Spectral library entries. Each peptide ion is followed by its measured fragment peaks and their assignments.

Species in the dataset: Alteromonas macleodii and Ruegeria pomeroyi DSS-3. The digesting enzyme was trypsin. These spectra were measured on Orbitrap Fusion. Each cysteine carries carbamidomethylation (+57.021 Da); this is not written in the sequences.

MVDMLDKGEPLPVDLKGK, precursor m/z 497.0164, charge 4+
158.100 38
169.133 23 internal PV-CO
171.076 11
183.149 12 internal PL-CO
186.123 3 y2-H2O
187.108 5 y2-NH3
197.128 11 internal PV
201.123 3
203.121 100 a2
204.134 12 y2
205.117 4
211.144 4 internal PL
215.102 9 internal VD
219.080 21 internal DM-CO
223.160 4 y4++
226.118 5
231.116 23 b2
242.186 7 internal LK
244.129 7 internal DK
244.166 4
247.074 15 internal DM
312.155 41 internal PVD
314.218 6 y3-H2O
315.168 4 internal KGE
332.229 22 y3
339.203 4
346.143 22 b3
357.212 6 internal LDK
360.158 6 internal DML
369.729 6 y7-H2O++
378.734 42 y7++
397.246 10
412.224 5
414.236 4 internal LDKG
425.239 17 internal LPVD
430.193 6 internal DKGE
445.313 21 y4
475.186 4 internal DMLD
510.230 4 b9++
525.309 4
527.246 11
542.332 4 y5-H2O
543.271 8
553.335 11 internal PVDLK
558.755 3 b10++
560.340 40 y5
610.354 5 internal PVDLKG
612.336 3
628.368 4
640.330 20
641.317 5
659.408 25 y6
660.300 3
674.317 5
738.450 5 y7-H2O
756.461 73 y7
761.349 5
771.364 7
789.344 33
886.396 18
888.410 14
966.596 5 y9
999.481 7
1019.453 12 b9
Est. probability: 0.99

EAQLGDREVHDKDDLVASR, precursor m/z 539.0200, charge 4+
155.081 27
158.092 8 y1-NH3
173.092 17 a2
175.119 30 y1
183.076 25 b2-H2O
191.081 12
197.128 9
200.103 15 internal AQ
218.150 16
225.123 11
226.118 9
242.150 21
244.129 6 internal DK
245.124 11 y2-NH3
247.107 8
253.093 8 internal HD
262.151 16 y2
264.134 8
272.171 46
289.187 12
299.139 24
311.135 57 b3-H2O
315.177 7 y3-H2O
316.160 7 y3-NH3
322.155 12
333.188 100 y3
350.149 9
432.256 61 y4
491.265 12
517.237 7
525.750 14
545.341 26 y5
553.310 16
559.273 12 b10-H2O++
571.283 35 y15+++
578.291 8 y10++
584.255 9
607.279 19
608.977 26 y16+++
640.797 12
645.989 15
659.309 7
660.366 20 y6
688.810 33
693.322 20
696.320 7
730.346 19
743.836 10
744.327 26
752.846 8
775.394 28 y7
787.349 7
795.860 15 b14-H2O++
809.350 8
821.417 10
836.424 11
852.404 7 b15-H2O++
881.409 7 b8-H2O
903.489 12 y8
936.446 12
1018.516 10 y9
1033.467 8
1050.489 18
1213.548 9
Est. probability: 0.99

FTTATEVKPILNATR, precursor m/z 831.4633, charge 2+
155.081 2 internal TA-H2O
173.092 4 internal TA
175.119 8 y1
176.107 7
183.149 2
185.092 5
221.128 10 a2
228.171 4 internal VK
231.096 5 internal TE
231.116 9
243.134 4
249.123 8 b2
256.129 7 internal TTA-H2O
274.140 5 internal TTA
284.124 5 internal ATE-H2O
302.134 3 internal ATE
314.148 7
330.165 4 internal TEV
332.160 21 b3-H2O
342.202 2
347.202 3 y3
350.170 3 b3
357.176 4
385.172 6
401.204 2 internal ATEV
403.194 9 b4-H2O
421.207 4 b4
456.784 4 y8++
459.222 2
461.253 5
484.239 4
486.231 5
504.240 5 b5-H2O
522.254 2 b5
561.832 2 y10-H2O++
574.329 7 y5
585.290 2
611.794 3
615.276 7
621.365 6 y11++
633.285 9 b6-H2O
651.295 5 b6
656.882 6 y12++
687.416 2 y6
698.396 4 y13-H2O++
707.406 14 y13++
714.346 3
732.353 4 b7-H2O
750.365 2 b7
757.928 6 y14++
767.442 4 y7-NH3
784.466 100 y7
822.461 9 precursor-H2O++
895.538 3 y8-NH3
899.457 3
912.560 46 y8
1011.628 31 y9
1014.486 2
1085.527 3
1140.671 22 y10
1222.585 3
1241.719 26 y11
1312.755 9 y12
1413.811 9 y13
Est. probability: 0.99

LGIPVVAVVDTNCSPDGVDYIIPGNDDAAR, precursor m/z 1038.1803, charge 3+
169.133 4 internal PV-CO
175.119 4 y1
197.128 6 internal PV
213.087 3 internal PD
249.159 2 internal YI-CO
251.102 2 internal DY-CO
270.108 5 internal PDG
270.181 2 internal VVA
277.154 2 internal YI
279.097 3 internal DY
284.197 2 b3
296.197 7 internal PVV
317.193 10 y3
339.239 2
341.181 3
367.234 11 internal GIPV
369.177 3 internal PDGV
384.151 2 internal PGND
392.182 2 internal DYI
408.186 13 y8++
432.220 8 y4
438.200 2
438.311 2
452.323 2 a5
454.302 3
464.728 2 y9++
466.202 2
466.302 12 internal PVVAV
480.318 6 b5
484.204 12 internal PDGVD
537.338 6
547.247 2 y5
551.395 2 a6
553.370 2
565.371 4 internal PVVAVV
571.235 3
579.386 7 b6
619.271 2
636.407 9
647.266 3 internal PDGVDY
650.423 5 b7
661.289 2 y6
680.398 2
718.310 8 y7
721.497 2 a8
735.476 4
749.492 8 b8
760.348 2
797.352 1 y8-H2O
798.339 4 y8-NH3
815.363 100 y8
848.558 4 b9
910.440 2 y9-H2O
928.449 24 y9
946.348 2
1041.532 10 y10
1045.427 2
1061.380 2
1160.450 2
1204.596 5 y11
1319.622 10 y12
1338.697 2 b13
1425.740 2 b14
1687.795 3 y16
Est. probability: 0.99

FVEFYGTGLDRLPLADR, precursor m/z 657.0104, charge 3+
158.092 3 y1-NH3
175.119 37 y1
183.149 1 internal LP-CO
187.144 3
201.123 3 internal VE-CO
211.144 1 internal LP
215.139 2
219.149 100 a2
221.092 1 internal YG
229.117 6 internal VE
231.112 5
247.144 37 b2
249.123 10 internal EF-CO
255.108 2
259.107 2 internal EF-H2O
273.118 3 y2-NH3
277.117 6 internal EF
283.144 5 internal FY-CO
290.145 2 y2
311.138 2 internal FY
344.155 2 y3-NH3
348.191 1 a3
361.184 2 y3
376.186 14 b3
420.755 17 y7++
422.170 2 internal EFY-H2O
440.180 1 internal EFY
478.272 1 y8++
495.258 1 a4
523.254 1 b4
534.809 1 y9++
554.295 2 y5-NH3
563.321 6 y10++
571.319 12 y5
613.844 5 y11++
633.350 2 y12-H2O++
633.847 2 y12-NH3++
642.355 30 y12++
666.392 2 y6-H2O
684.403 6 y6
714.882 1 y13-H2O++
715.379 3 y13-NH3++
723.887 33 y13++
788.412 1 y14-H2O++
788.914 2 y14-NH3++
797.422 39 y14++
823.480 3 y7-NH3
840.517 1
844.430 1
852.938 14 y15-H2O++
853.438 17 y15-H2O++ isotope
861.943 77 y15++
911.476 9 y16++
938.505 3 y8-NH3
1039.481 1
1052.577 1
1108.608 4 y10-NH3
1109.600 5
1209.656 2 y11-NH3
1266.681 4 y12-NH3
1272.656 3
1419.724 4
1429.739 1 y13-NH3
1548.766 8
Est. probability: 0.99